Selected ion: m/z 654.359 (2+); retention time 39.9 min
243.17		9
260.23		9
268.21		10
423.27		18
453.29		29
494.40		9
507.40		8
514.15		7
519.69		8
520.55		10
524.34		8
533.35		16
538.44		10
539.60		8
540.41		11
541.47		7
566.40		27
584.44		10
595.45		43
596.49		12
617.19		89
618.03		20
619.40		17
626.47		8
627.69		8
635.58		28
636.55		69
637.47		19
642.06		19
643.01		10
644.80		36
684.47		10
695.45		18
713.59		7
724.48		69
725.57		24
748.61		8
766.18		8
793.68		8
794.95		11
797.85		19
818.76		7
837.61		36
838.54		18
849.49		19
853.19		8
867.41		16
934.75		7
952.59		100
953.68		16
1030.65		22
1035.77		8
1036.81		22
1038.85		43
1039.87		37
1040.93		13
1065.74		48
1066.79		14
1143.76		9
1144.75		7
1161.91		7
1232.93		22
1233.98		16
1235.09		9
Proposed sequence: ELIDLETAYLK
Estimated probability: 0.99
Modifications: none | Cleavages seen: 8 of 10 | Stretches of unproven order: E1-L2, L10-K11
Peaks accounted for: 243.17: b2; 260.23: y2; 423.27: y3; 453.29: b4-H2O; 494.40: y4; 524.34: y9-H2O²⁺; 533.35: y9²⁺; 566.40: b5-H2O; 584.44: b5; 595.45: y5; 596.49: y5 isotope; 695.45: b6-H2O; 713.59: b6; 724.48: y6; 725.57: y6 isotope; 837.61: y7; 838.54: y7 isotope; 952.59: y8; 953.68: y8 isotope; 1030.65: b9-H2O; 1065.74: y9; 1066.79: y9 isotope; 1143.76: b10-H2O; 1144.75: b10-H2O isotope

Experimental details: Species in the dataset: Mycoplasmoides genitalium G37 and Mycoplasma mycoides subsp. capri str. GM12. Enzyme used for proteolysis: trypsin. The instrument in this experiment was LTQ Orbitrap Velos Pro. The fragment scans are low resolution (about ±0.5 m/z).